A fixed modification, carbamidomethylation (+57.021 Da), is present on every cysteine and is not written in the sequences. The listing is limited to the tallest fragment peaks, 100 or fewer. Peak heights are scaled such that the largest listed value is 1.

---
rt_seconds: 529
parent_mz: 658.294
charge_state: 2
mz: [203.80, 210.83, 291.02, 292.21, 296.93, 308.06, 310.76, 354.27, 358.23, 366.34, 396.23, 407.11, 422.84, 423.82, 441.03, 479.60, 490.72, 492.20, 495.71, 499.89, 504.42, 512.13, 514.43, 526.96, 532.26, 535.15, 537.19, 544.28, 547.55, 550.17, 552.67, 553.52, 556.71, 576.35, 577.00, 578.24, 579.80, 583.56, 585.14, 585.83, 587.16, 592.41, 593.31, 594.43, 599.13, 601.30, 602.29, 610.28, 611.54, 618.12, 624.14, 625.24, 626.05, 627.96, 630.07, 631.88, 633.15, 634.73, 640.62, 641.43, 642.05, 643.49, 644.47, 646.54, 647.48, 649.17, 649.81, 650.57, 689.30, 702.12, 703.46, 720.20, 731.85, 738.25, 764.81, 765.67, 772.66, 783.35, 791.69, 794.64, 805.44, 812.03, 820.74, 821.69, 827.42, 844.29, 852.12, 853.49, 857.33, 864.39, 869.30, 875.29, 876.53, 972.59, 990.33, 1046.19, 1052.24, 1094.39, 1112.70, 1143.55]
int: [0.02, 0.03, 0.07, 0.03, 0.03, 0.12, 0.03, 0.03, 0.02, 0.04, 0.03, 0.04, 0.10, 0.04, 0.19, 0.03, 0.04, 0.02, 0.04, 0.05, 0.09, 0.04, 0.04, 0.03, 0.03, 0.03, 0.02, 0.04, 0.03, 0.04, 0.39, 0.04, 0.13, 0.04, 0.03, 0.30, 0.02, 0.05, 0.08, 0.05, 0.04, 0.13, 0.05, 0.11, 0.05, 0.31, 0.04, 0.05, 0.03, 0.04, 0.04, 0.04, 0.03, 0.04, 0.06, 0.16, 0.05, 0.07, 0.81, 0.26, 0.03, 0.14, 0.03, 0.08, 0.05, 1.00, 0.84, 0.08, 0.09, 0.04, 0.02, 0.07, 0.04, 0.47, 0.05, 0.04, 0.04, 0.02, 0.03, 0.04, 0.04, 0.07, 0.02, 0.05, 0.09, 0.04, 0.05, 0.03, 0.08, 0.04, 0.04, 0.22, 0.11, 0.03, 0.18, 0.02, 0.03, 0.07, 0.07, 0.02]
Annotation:
308.06 → b3-H2O
441.03 → b4
504.42 → y6
550.17 → a5
552.67 → y11 2+
556.71 → b11 2+
578.24 → b5
585.14 → b12 2+
592.41 → y12-H2O 2+
601.30 → y12 2+
624.14 → y7-NH3
649.17 → p-H2O 2+
738.25 → y8
857.33 → y9-H2O
869.30 → b8
875.29 → y9
990.33 → y10
1094.39 → b11-H2O
Sequence: NPNDHPHGGGEGK (99%)
PTMs: none; Theoretical neutral mass: 1314.5701 Da; Matched intensity: 41%; Bonds covered: 9 of 12; Organism: Trichococcus patagoniensis; Peptide ends: one end was not made by the enzyme; Residues whose order the peaks leave open: P6-H7, G9-E11

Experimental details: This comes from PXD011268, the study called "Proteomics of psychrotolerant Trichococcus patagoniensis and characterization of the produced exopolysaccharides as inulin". The origin of the sample is Trichococcus patagoniensis. Sample details: strain: DSM 18806T; material: cells; treatment: growth at 0 °C; extract: French press lysate, in-gel tryptic digest; fraction: gel slice c. Enzyme used for proteolysis: trypsin. Precursors were fragmented using CID; instrument: LTQ Orbitrap. The fragment scans are low resolution (about ±0.5 m/z).